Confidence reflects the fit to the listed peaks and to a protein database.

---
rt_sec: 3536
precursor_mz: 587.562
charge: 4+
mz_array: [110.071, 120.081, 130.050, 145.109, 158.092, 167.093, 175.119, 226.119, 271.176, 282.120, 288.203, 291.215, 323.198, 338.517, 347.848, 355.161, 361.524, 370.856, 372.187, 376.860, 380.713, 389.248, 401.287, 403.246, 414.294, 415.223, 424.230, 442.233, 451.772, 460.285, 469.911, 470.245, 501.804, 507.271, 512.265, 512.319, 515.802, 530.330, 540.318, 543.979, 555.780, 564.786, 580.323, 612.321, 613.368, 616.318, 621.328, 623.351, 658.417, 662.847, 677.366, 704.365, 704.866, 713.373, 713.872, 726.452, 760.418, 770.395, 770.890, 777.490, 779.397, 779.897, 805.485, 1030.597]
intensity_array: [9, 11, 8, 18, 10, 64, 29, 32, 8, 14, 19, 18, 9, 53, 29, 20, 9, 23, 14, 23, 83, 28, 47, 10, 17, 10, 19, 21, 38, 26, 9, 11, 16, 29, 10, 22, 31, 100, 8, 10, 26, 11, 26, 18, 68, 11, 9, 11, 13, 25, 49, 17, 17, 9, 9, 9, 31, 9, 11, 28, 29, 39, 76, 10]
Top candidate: (itraq4)-NNK(itraq4)DSH(cam)SLTTNIM(ox)EILR
Probability correct: 85%
Other contenders: none
Modifications: an iTRAQ 4-plex tag on the N-terminus, an iTRAQ 4-plex tag on K3, carbamidomethylation on H6 and oxidation on M13
Elemental formula: C92[13C]6H167N29[15N]2O33S
Calculated mass: 2346.2205 Da
Backbone bonds with an ion: 12 of 16
Protein's organism: Homo sapiens
Neutral mass: 2346.219 Da
Order not shown by the fragments: N1-K3, T9-N11
Labelled peaks:
110.071 imm H
145.109 tag ion
158.092 y1-NH3
175.119 y1
271.176 y2-NH3
282.120 int(SH(cam))
288.203 y2
323.198 b3^2
347.848 b6^3
376.860 b7^3
380.713 b4^2
401.287 y3
415.223 b5-H2O^2
424.230 b5^2
512.265 b6-H2O^2
512.319 y4-H2O
530.330 y4
555.780 b7-H2O^2
564.786 b7^2
612.321 b8-H2O^2
613.368 y5-CH4SO
621.328 b8^2
662.847 b9-H2O^2
677.366 y5
713.373 b10-H2O^2
713.872 b10-H2O^2 13C
726.452 y6-CH4SO
760.418 b4
770.395 b11-H2O^2
770.890 b11-NH3^2
779.397 b11^2
779.897 b11^2 13C

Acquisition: Taxonomy: Homo sapiens. Conditions of this sample: material: brain vessel tissue; groups in itraq mix: control and three intracranial aneurysm subgroups (pooled). Protease: trypsin. Note that the data were acquired on LTQ Orbitrap with HCD fragmentation.